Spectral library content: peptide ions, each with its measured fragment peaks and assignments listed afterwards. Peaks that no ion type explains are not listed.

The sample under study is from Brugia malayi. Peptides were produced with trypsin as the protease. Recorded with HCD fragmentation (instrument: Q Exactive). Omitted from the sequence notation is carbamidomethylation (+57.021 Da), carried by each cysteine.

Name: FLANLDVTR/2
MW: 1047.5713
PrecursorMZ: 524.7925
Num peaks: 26
112.087 12 R-NH3 immonium
120.081 999 F immonium
158.092 40 y1-NH3
175.118 123 y1
183.112 11 VT-H2O internal
186.087 90 AN internal
200.139 25 NL-CO internal
201.123 12 VT internal
228.133 40 NL internal
233.164 605 a2
259.139 77 y2-NH3
261.159 249 b2
276.166 38 y2
299.170 33 LAN internal
332.196 31 b3
343.158 11 NLD internal
358.207 14 y3-NH3
375.234 166 y3
473.235 11 y4-NH3
490.260 124 y4
603.344 118 y5
700.357 26 y6-NH3
717.386 208 y6
771.395 37 y7-NH3
788.423 668 y7
901.508 70 y8
Conf.: 0.99

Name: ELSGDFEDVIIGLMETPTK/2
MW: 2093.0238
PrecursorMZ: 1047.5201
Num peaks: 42
102.055 90 a1
104.053 85 M immonium
120.081 653 F immonium
127.050 65 SG-H2O internal
129.102 113 y1-H2O
145.061 97 SG internal
147.113 290 y1
171.113 257 IG internal
199.108 78 TP internal
215.103 59 DV internal
215.138 732 a2
225.123 70 b2-H2O
230.150 81 y2-H2O
235.108 123 DF-CO internal
243.134 219 b2
248.161 289 y2
260.087 779 SGD internal
263.102 97 DF internal
277.118 224 FE internal
284.197 108 IIG internal
312.154 216 b3-H2O
327.202 95 y3-H2O
345.212 999 y3
392.144 280 DFE internal
446.261 450 y4
484.203 299 b5-H2O
502.214 81 b5
575.303 78 y5
649.279 65 b6
706.343 367 y6
760.319 68 b7-H2O
876.448 975 y8
893.348 91 b8
974.413 190 b9-H2O
989.531 591 y9
992.419 93 b9
1102.617 537 y10
1105.503 111 b10
1201.681 88 y11
1218.586 91 b11
1316.703 107 y12
1445.746 97 y13
Conf.: 0.99

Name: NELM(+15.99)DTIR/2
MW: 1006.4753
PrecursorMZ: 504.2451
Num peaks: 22
102.055 665 E immonium
112.087 134 R-NH3 immonium
158.091 273 y1-NH3
175.118 880 y1
187.143 231 TI-CO internal
197.127 200 TI-H2O internal
215.138 199 TI internal
216.097 875 a2
226.081 468 b2-H2O
227.066 123 b2-NH3
244.092 709 b2
271.175 153 y2-NH3
288.201 248 y2
339.164 82 b3-H2O
340.148 104 b3-NH3
357.175 266 b3
382.700 136 y6^2
389.249 869 y3
587.312 549 y5-CH4SO
651.310 816 y5
700.395 783 y6-CH4SO
764.393 999 y6
Conf.: 0.99

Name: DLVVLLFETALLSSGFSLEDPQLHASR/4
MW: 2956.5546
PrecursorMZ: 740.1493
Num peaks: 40
101.071 53 Q immonium
102.055 71 E immonium
110.071 219 H immonium
120.080 999 F immonium
158.092 54 y1-NH3
173.091 69 TA internal
175.118 143 y1
185.163 92 LV-CO internal
199.143 70 VV internal
199.180 82 LL-CO internal
201.122 717 a2
209.102 50 HA internal
213.159 112 LV internal
214.154 55 QL-CO internal
215.138 83 LE-CO internal
226.117 100 PQ internal
227.174 96 LL internal
229.117 573 b2
233.163 176 LF-CO internal
242.148 145 QL internal
243.133 47 LE internal
261.158 119 LF internal
262.149 52 y2
277.117 47 FE internal
283.164 50 y5-H2O^2
286.174 47 TAL internal
328.184 290 b3
333.185 61 y3
404.722 60 y7^2
427.252 127 b4
470.244 149 y4
540.335 76 b5
626.812 51 y11^2
728.856 47 y13^2
808.438 356 y7
815.887 89 y15^2
863.916 48 y16-NH3^2
872.433 106 y16^2
923.458 52 y8
1252.614 54 y11
Conf.: 0.99